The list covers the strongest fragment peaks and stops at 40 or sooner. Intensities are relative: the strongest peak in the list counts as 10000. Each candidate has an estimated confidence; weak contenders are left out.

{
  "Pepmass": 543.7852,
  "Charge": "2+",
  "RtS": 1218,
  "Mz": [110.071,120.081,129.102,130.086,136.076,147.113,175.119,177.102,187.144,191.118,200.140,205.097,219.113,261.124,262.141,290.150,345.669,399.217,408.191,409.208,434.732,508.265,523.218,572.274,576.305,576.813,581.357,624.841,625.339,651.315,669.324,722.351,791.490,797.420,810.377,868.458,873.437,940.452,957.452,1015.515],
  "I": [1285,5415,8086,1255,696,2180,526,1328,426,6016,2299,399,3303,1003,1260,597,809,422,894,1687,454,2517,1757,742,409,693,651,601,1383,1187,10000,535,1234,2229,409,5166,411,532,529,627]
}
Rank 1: AFAKPYFDK
Conf.: very strong, 99%
Error: +1.2 ppm; Matched intensity: 83%; Cleavages seen: 8 of 8; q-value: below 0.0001; Source protein: SnoaL-like domain-containing protein (Celly_1572, F0R9R4); Residues: 69-77; Neutral mass: 1085.556 Da; Order not shown by the fragments: none
Fragment assignments:
| m/z | ion |
|---|---|
| 120.081 | imm F |
| 129.102 | y1-H2O |
| 130.086 | y1-NH3 |
| 136.076 | imm Y |
| 147.113 | y1 |
| 191.118 | a2 |
| 200.140 | internal AK |
| 219.113 | b2 |
| 261.124 | internal PY |
| 262.141 | y2 |
| 290.150 | b3 |
| 399.217 | y6^2+ |
| 408.191 | internal PYF |
| 409.208 | y3 |
| 434.732 | y7^2+ |
| 508.265 | y8^2+ |
| 523.218 | internal PYFD |
| 572.274 | y4 |
| 651.315 | y5-H2O |
| 669.324 | y5 |
| 797.420 | y6 |
| 868.458 | y7 |
| 940.452 | b8 |

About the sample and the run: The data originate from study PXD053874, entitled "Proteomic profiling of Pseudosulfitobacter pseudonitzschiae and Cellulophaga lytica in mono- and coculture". The study covers Cellulophaga lytica and Pseudosulfitobacter pseudonitzschiae. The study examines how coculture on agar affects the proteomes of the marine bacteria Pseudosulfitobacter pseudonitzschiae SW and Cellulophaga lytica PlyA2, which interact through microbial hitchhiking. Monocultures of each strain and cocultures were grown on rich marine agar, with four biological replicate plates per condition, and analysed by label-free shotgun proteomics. Conditions of this sample: material: cells from agar colonies; medium: RMAR agar (1.2% agar). The digesting enzyme was trypsin. Peptides were fragmented with HCD and the spectra were recorded on Orbitrap Exploris 480.